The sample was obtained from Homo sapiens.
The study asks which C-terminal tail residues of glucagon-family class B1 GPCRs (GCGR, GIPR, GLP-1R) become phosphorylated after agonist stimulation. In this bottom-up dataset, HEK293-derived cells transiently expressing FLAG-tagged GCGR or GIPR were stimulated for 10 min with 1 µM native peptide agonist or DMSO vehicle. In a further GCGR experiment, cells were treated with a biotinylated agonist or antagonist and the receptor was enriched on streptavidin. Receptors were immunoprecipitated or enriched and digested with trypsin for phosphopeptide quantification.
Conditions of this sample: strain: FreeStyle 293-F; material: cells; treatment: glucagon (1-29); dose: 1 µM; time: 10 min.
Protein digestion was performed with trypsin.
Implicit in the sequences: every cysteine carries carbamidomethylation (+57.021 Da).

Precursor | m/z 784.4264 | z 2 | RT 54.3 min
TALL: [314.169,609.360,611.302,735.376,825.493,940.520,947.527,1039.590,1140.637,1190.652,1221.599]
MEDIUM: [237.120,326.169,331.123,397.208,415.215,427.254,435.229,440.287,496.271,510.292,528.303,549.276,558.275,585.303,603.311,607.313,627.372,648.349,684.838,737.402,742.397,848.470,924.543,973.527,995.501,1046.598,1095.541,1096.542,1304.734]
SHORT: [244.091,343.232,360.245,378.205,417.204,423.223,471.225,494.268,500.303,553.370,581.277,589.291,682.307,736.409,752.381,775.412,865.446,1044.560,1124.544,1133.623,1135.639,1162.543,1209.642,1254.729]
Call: TYIGSVVISVNPYR
Confidence in the match: 99%
Chemical formula: C72H114N18O21 | Calculated mass: 1566.8406 Da | Error: -1.5 ppm | Intensity explained: 22% | Protein's organism: Homo sapiens | Order taken from the database: T1-I3, P12-R14
Interpreted peaks:
ion	m/z
y4	549.276
y5	648.349
y6	735.376
y7	848.470
y8	947.527
y9	1046.598
y11	1190.652
b3	378.205
b4	435.229
b11	1133.623
b6-H2O	603.311
a2	237.120
parent-H2O(2+)	775.412